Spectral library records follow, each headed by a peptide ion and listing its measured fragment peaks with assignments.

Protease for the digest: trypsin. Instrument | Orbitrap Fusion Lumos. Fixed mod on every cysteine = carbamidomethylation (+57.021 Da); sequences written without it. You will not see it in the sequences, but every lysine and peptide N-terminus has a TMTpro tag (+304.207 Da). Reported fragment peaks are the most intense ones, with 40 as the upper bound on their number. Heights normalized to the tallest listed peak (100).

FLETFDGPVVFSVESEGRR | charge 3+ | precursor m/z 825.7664
120.081 = 15% <imm(F)>
136.076 = 20%
175.119 = 18% <y1>
226.819 = 100%
240.134 = 10%
302.662 = 12% <y5++>
359.240 = 11%
384.751 = 18%
451.320 = 21%
452.284 = 10% <b1>
489.335 = 37%
522.356 = 20%
565.370 = 13% <b2>
618.409 = 9%
621.426 = 14%
669.427 = 20%
687.438 = 15%
694.409 = 19% <b3>
709.872 = 80% <y13++>
710.374 = 89% <y13++ isotope>
714.380 = 24%
731.497 = 11%
786.503 = 32%
795.461 = 10% <b4>
831.901 = 11% <y15-H2O++>
902.432 = 14% <y8-NH3>
924.438 = 12%
949.567 = 9%
1013.002 = 9%
1050.499 = 9%
1057.556 = 21% <b6>
1066.517 = 9% <y9>
1114.572 = 28% <b7>
1148.573 = 10% <y10-NH3>
1149.565 = 11%
1157.573 = 14%
1158.078 = 41%
1161.094 = 25%
1328.648 = 9%
1418.731 = 15% <y13>
Match probability: 0.99

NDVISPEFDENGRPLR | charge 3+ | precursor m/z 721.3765
226.822 = 100%
230.170 = 21%
305.213 = 11% <intact tag>
385.254 = 16% <y3>
386.575 = 11%
388.288 = 12%
421.235 = 29% <y7++>
451.319 = 38%
493.273 = 9%
522.358 = 14%
534.284 = 23% <b2>
552.284 = 11% <y9++>
600.380 = 10%
633.351 = 32% <b3>
662.416 = 21%
667.373 = 11%
671.435 = 11%
677.419 = 10%
677.917 = 10%
679.430 = 13%
689.438 = 43%
701.430 = 15%
712.428 = 15%
715.702 = 13% <p-NH3+++>
745.355 = 11%
746.436 = 15% <b4>
807.431 = 10%
814.921 = 28% <y14++>
833.467 = 10% <b5>
920.518 = 20%
991.555 = 18%
992.474 = 13%
1000.554 = 11%
1000.992 = 25%
1002.990 = 41%
1280.731 = 38%
1283.743 = 32%
1286.743 = 21%
1312.622 = 14% <y11-NH3>
1358.278 = 9%
Match probability: 0.99

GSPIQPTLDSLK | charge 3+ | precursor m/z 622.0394
120.081 = 70%
175.119 = 18%
226.822 = 35%
298.672 = 18%
305.214 = 12% <intact tag>
334.191 = 10%
427.217 = 11% <PTLD internal>
449.268 = 42% <b2>
451.320 = 48% <y1>
457.249 = 10%
458.255 = 19%
458.751 = 11%
468.278 = 40%
485.305 = 17%
503.292 = 24%
564.406 = 10% <y2>
596.336 = 67%
616.378 = 37%
651.435 = 16% <y3>
659.404 = 41% <b4>
667.374 = 100%
708.473 = 10%
723.401 = 10%
731.403 = 34%
732.406 = 36%
766.462 = 26% <y4>
787.463 = 42% <b5>
802.440 = 39%
803.443 = 50%
814.442 = 24%
913.477 = 10%
914.480 = 12%
930.494 = 18%
931.500 = 23%
1031.541 = 15%
1032.547 = 26%
1077.645 = 10% <y7>
1081.639 = 16%
1083.636 = 14%
1087.657 = 16%
Match probability: 0.99

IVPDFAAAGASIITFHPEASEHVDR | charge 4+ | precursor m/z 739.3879
110.071 = 6% <imm(H)>
120.080 = 45% <imm(F)>
175.119 = 9% <y1>
213.087 = 8% <PD internal>
226.818 = 18%
332.160 = 6%
360.154 = 8% <PDF internal>
365.227 = 6%
386.181 = 6% <TFH internal>
418.298 = 15% <b1>
424.763 = 11%
438.760 = 32%
474.279 = 33%
509.797 = 8%
517.366 = 63% <b2>
520.242 = 4% <y9++>
526.270 = 6% <y4>
545.316 = 4%
588.772 = 8% <y10++>
712.828 = 5% <y12++>
713.331 = 7% <y12++ isotope>
728.443 = 4%
729.445 = 100% <b4>
769.373 = 10% <y13++>
769.873 = 10% <y13++ isotope>
813.384 = 6% <y7>
825.915 = 4% <y14++>
827.438 = 4%
869.430 = 9% <y15++>
876.513 = 20% <b5>
933.459 = 12% <y17++>
947.550 = 8% <b6>
968.976 = 8% <y18++>
1004.506 = 4%
1022.456 = 4% <y9-NH3>
1039.477 = 75% <y9>
1176.536 = 21% <y10>
1323.604 = 9% <y11>
1424.652 = 14% <y12>
1537.743 = 5% <y13>
Match probability: 0.99